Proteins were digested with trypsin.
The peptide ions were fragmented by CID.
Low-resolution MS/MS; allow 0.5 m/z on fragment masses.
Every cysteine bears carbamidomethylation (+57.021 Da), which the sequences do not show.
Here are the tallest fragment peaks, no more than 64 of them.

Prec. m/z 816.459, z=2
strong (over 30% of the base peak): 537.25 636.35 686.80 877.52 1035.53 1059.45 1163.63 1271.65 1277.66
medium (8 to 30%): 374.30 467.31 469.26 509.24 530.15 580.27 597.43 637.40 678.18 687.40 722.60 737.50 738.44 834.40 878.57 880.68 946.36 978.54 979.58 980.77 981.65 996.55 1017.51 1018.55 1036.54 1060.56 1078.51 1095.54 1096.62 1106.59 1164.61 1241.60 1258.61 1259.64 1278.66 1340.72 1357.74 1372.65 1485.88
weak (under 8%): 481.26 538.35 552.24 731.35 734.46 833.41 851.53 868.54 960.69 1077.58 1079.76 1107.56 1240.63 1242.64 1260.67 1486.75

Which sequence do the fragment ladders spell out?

Neutral mass 1630.903 Da (precursor m/z 816.459, 2+).

y ions read from the C-terminal end; the starting point is water plus a proton (19.018):
y(n) 374.30: +355.28 = an open gap
y(n) 537.25: +162.95 = Y
y(n) 636.35: +99.10 = V
y(n) 877.52: +241.17 = perhaps K/Q + L/I (order unknown)
y(n) 1035.53: +158.01 = perhaps A + S, or G + T (order unknown)
y(n) 1106.59: +71.06 = A
y(n) 1163.63: +57.04 = G
y(n) 1277.66: +114.03 = N
Last y ion to MH+: 354.25 = an open gap

b ladder (N-terminus first), start = proton (1.007):
b(n) 469.26: +468.25 = an open gap
b(n) 597.43: +128.17 = perhaps K/Q, or A + G (order unknown)
b(n) 868.54: +271.11 = perhaps D + R (order unknown)
b(n) 996.55: +128.01 = K/Q
b(n) 1095.54: +98.99 = V
b(n) 1258.61: +163.07 = Y
b(n) 1357.74: +99.13 = V
b(n) 1485.88: +128.14 = K/Q
From the final b ion to the whole peptide (MH+ minus water): 128.02 = K/Q

Joining the ladders at b 868.54 and y 877.52: 113.14 = L/I

Sequence with mass gaps: {354.25}NGA{158.01}L(K/Q)VYV(K/Q)(K/Q). Each L may be isoleucine.

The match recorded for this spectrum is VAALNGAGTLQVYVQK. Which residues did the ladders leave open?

354.25 = VAAL (calculated 354.227)
158.01 = GT (calculated 158.069)
The peptide's calculated mass is 1630.904 Da.

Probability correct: 99%
Ion assignments: y3 at 374.30, y4 at 537.25, y5 at 636.35, y7 at 877.52, y9 at 1035.53, y10 at 1106.59, y11 at 1163.63, y12 at 1277.66, y14++ at 731.35, b5 at 469.26, b7 at 597.43, b10 at 868.54, b11 at 996.55, b12 at 1095.54, b13 at 1258.61, b14 at 1357.74, b15 at 1485.88, y9-H2O at 1017.51, y12-H2O at 1259.64, b6-NH3 at 509.24, b7-NH3 at 580.27, b10-NH3 at 851.53, b12-H2O at 1077.58, b12-NH3 at 1078.51, b13-H2O at 1240.63, b13-NH3 at 1241.60, b14-NH3 at 1340.72, y8 or b11-H2O at 978.54, y4 isotope at 538.35, y5 isotope at 637.40, y7 isotope at 878.57, y9 isotope at 1036.54, b12 isotope at 1096.62, y10 isotope at 1107.56, y11 isotope at 1164.61, b13-NH3 isotope at 1242.64, y12 isotope at 1278.66, b15 isotope at 1486.75